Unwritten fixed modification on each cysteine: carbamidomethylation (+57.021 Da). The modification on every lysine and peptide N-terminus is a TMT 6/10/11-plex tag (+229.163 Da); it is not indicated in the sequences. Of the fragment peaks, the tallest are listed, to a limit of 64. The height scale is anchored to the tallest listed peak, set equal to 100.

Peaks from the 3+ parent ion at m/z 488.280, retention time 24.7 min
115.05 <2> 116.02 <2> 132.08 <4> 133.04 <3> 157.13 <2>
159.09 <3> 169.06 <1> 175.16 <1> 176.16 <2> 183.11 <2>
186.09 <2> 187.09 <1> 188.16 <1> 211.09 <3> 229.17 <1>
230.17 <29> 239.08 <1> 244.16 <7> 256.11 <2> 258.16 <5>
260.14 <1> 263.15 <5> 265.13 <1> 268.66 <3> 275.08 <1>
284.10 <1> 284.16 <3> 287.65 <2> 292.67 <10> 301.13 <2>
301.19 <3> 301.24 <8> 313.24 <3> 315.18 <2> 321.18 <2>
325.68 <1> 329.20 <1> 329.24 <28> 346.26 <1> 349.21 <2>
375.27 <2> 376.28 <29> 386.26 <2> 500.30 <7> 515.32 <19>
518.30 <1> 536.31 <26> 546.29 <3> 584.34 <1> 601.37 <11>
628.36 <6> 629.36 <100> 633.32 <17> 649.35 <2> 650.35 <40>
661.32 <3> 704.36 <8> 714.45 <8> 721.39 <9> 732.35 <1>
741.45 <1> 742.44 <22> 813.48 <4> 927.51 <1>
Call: VWNLANCK
Match probability: 99%
Mods: only the fixed ones; Bond coverage: 7 of 7; Protein match: Small ribosomal subunit protein RACK1 (RACK1, P63247); Location: 176-183; Species: Gallus gallus; Measured neutral mass: 1461.818 Da
Peak labels: 133.04 immonium C(cam) | 159.09 immonium W | 186.09 int. AN | 230.17 tag ion | 260.14 y2-NH3++ | 268.66 y2++ | 275.08 int. NC | 301.13 int. WN | 301.24 a1 | 325.68 y3++ | 329.24 b1 | 376.28 y1 | 515.32 b2 | 518.30 y2-H2O | 536.31 y2 | 601.37 a3 | 629.36 b3 | 633.32 y3-NH3 | 650.35 y3 | 704.36 y4-NH3 | 714.45 a4 | 721.39 y4 | 742.44 b4 | 813.48 b5

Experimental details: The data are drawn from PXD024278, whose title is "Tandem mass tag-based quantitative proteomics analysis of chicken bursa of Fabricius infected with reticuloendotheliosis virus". Material from Gallus gallus was analysed. Sample conditions: strain: specific-pathogen-free chicken; material: bursa of Fabricius; fraction: 5. Proteins were subjected to digestion with trypsin. Run on Q Exactive Plus, fragmented with HCD.